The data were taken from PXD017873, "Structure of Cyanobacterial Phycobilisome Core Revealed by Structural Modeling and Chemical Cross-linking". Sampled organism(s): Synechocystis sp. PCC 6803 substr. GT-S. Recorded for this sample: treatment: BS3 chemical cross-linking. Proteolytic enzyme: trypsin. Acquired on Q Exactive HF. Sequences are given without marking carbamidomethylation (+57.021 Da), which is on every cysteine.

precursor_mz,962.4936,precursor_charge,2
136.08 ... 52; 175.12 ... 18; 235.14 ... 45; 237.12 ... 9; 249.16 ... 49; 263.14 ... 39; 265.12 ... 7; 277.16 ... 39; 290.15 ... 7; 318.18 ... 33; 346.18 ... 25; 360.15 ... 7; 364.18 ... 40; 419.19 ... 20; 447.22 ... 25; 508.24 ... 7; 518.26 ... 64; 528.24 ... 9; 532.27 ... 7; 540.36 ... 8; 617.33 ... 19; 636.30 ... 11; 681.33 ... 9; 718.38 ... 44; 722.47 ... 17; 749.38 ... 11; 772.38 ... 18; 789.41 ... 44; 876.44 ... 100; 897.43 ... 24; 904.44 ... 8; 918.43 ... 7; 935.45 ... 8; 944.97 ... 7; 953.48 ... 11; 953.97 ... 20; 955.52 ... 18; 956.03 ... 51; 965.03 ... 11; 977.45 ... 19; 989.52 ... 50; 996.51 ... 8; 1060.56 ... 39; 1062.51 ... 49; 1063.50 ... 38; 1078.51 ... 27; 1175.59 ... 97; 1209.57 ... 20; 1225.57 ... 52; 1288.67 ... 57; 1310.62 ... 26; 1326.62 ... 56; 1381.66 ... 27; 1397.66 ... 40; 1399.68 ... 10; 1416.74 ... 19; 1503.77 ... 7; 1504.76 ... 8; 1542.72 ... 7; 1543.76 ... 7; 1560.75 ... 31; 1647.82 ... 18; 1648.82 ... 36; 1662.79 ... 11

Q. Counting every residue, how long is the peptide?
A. It contains 19 residues.

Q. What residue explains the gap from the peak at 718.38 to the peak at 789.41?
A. Peak-to-peak difference 71.03; matches alanine (A), residue mass 71.04.

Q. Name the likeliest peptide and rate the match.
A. YLSGSQLDALSATVAEGNK - fairly high, 90%

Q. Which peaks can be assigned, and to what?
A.
immonium Y	136.08
a2	249.16
b2	277.16
y3	318.18
b3-H2O	346.18
int SGSQ	360.15
b3	364.18
y4	447.22
b5	508.24
y5	518.26
y6	617.33
b6	636.30
y7	718.38
b7	749.38
y8-NH3	772.38
y8	789.41
y9	876.44
b9-NH3	918.43
b9	935.45
precursor-H2O++	953.48
precursor-NH3++	953.97
y10	989.52
y11	1060.56
y12	1175.59
y13	1288.67
y14	1416.74
y15	1503.77
y15 isotope	1504.76
y16-NH3	1543.76
y17	1647.82

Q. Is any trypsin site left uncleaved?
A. No missed sites.

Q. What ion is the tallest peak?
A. m/z 876.44: y9, the last 9 residues (SATVAEGNK), charge 1+.

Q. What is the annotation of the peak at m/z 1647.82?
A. The ion y17 gives the peak at m/z 1647.82; it corresponds to the last 17 residues (SGSQLDALSATVAEGNK), charge 1+.

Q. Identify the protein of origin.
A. C-phycocyanin beta subunit (cpcB, Q54714), residues 18 to 36.